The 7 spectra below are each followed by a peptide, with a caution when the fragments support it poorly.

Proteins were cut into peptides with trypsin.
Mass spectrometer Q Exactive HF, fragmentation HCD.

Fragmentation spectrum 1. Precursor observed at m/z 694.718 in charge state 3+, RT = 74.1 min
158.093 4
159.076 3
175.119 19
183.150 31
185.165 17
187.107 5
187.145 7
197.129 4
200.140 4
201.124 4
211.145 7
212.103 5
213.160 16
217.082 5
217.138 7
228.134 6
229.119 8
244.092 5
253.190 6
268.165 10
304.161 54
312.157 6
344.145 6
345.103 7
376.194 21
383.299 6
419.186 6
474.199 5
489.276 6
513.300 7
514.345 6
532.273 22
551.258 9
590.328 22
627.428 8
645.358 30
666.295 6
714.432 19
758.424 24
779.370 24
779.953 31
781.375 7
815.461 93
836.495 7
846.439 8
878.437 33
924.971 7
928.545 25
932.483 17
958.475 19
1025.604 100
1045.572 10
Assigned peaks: -
ID: not identified

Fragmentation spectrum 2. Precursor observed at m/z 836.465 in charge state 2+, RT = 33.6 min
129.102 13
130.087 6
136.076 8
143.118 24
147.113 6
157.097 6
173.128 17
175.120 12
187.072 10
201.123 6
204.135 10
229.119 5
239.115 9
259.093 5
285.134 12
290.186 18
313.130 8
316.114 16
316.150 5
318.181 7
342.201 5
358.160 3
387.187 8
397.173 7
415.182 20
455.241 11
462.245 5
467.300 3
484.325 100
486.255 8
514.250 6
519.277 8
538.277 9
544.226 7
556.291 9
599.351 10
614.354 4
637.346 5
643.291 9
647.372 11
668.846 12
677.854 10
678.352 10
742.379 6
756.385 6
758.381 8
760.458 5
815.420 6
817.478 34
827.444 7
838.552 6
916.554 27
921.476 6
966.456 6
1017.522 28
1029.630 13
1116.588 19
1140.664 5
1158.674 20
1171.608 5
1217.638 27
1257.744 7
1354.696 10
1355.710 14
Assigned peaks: y7 817.478 | y8 916.554 | b4 415.182 | y10 1158.674 | internal-GEE 316.114 | y9 1029.630 | a2 129.102 | y5 647.372 | b6 643.291 | a4 387.187 | a5 486.255 | y4 519.277 | b4-H2O 397.173 | y11 1257.744 | b5 514.250 | b7 756.385 | y1 147.113 | b2 157.097 | y1-NH3 130.087 | y6 760.458 | y10-H2O 1140.664 | internal-VEI 342.201 | internal-EEV 358.160
ID: VGEEVEIVGIKD[Carbamidomethyl]TVK
Estimated confidence: more likely than not, 65%
Alternatives: VGEEVEIVGIK[Carbamidomethyl]DTVK (less likely, 5%)

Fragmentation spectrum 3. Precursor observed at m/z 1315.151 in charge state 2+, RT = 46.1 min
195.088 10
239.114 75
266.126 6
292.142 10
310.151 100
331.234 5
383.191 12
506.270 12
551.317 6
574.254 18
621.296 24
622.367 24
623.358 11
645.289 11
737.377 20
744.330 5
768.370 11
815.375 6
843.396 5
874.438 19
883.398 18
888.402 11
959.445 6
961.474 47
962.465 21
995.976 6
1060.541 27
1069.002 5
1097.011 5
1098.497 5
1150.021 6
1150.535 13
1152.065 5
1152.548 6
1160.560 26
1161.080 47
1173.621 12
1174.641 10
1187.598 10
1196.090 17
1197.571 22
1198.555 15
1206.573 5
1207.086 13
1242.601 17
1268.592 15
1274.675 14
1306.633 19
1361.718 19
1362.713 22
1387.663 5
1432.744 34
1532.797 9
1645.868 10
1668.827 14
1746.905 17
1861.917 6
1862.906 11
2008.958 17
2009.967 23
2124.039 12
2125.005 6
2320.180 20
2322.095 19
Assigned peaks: -
ID: no reliable match

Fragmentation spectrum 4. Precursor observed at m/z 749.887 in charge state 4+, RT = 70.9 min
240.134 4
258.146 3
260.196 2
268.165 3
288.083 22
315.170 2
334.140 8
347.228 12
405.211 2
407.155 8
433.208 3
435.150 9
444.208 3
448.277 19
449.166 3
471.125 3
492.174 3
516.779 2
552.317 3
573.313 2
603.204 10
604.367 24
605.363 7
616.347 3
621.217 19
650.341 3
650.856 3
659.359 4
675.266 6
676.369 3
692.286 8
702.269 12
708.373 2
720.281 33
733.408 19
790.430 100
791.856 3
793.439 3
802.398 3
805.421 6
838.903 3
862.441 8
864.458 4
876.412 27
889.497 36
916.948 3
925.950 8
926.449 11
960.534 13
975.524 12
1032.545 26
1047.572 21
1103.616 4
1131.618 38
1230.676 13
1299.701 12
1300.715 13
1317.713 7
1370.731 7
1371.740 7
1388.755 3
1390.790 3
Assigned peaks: y8 790.430 | y9 889.497 | b7 720.281 | y6 604.367 | b3 288.083 | b6 621.217 | y7 733.408 | y4 448.277 | y10 960.534 | y3 347.228 | b7-H2O 702.269 | y14-NH3 1299.701 | b6-H2O 603.204 | b4 435.150 | a4 407.155 | internal-FGE 334.140 | a7 692.286 | internal-GVT-H2O 240.134 | internal-PGI 268.165 | internal-FGEV 433.208 | internal-GVT 258.146 | internal-DFGE 449.166 | b5 492.174 | y2 260.196
ID: N[Deamidated]GDFGEVPGITLGHEGVGVVTAVGEGVTSLK
Estimated confidence: highly likely, 90%
Alternatives: none found
Modifications: deamidation on N1
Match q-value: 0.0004

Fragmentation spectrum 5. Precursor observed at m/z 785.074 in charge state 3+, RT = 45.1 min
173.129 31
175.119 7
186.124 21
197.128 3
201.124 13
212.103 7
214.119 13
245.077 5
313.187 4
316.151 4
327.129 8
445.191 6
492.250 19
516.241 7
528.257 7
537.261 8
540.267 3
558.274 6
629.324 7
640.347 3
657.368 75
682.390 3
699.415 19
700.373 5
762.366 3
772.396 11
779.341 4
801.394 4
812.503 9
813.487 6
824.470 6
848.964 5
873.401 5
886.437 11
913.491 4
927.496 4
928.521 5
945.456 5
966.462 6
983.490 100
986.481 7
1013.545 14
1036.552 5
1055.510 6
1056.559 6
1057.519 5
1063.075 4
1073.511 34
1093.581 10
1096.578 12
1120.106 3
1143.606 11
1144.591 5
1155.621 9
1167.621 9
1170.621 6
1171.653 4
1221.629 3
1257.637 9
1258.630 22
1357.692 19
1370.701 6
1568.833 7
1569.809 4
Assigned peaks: -
ID: no peptide assigned

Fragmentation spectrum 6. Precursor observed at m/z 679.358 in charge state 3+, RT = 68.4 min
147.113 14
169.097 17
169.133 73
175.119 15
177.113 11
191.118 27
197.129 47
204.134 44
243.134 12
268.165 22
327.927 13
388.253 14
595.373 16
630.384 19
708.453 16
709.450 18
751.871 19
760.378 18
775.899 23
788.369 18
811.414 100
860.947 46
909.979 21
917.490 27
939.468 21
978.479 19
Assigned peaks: y16(2+) 811.414 | internal-PV-CO 169.133 | internal-PV 197.129 | y17(2+) 860.947 | y2 204.134 | a2 191.118 | y15(2+) 775.899 | internal-APV 268.165 | y9 939.468 | y6 630.384 | internal-AP 169.097 | y1 147.113 | y4 388.253 | internal-LE 243.134
ID: FAPVAC[Carbamidomethyl]AGPLLSAELEALGK plus a sodium ion in place of a proton (+21.982 Da), site not determined
Estimated confidence: about even, 40%
Alternatives: none found

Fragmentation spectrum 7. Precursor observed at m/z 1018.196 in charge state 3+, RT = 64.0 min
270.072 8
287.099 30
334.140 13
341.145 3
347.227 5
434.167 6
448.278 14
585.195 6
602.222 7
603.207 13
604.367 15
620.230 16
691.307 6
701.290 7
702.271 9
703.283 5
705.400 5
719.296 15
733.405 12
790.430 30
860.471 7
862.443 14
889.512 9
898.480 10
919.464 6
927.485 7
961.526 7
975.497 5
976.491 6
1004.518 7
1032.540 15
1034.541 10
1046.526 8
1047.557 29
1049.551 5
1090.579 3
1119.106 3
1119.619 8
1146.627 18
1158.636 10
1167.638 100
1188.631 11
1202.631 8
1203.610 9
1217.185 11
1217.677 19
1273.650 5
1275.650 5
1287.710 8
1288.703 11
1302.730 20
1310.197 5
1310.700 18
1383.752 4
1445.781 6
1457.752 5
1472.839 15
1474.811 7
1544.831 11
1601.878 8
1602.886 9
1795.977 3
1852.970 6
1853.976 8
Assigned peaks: y24(2+) 1167.638 | b3 287.099 | y8 790.430 | y25(2+)+i 1217.677 | b6 620.230 | y16 1472.839 | b7 719.296 | y6 604.367 | y4 448.278 | b6-NH3 603.207 | internal-FGE 334.140 | y7 733.405 | y25(2+) 1217.185 | y24-H2O(2+) 1158.636 | y18(2+) 898.480 | y9 889.512 | y17+i 1602.886 | b7-NH3 702.271 | y19+i 1853.976 | y17 1601.878 | b3-NH3 270.072 | b6-H2O 602.222 | b7-H2O 701.290 | y19 1852.970 | a7 691.307 | b4 434.167 | y27(2+) 1310.197 | y3 347.227 | y28(2+) 1383.752 | y22(2+) 1090.579 | y18 1795.977 | y23(2+) 1119.106
ID: NGDFGEVPGITLGH[Carbamidomethyl]EGVGVVTAVGEGVTSLK
Estimated confidence: about even, 60%
Alternatives: none found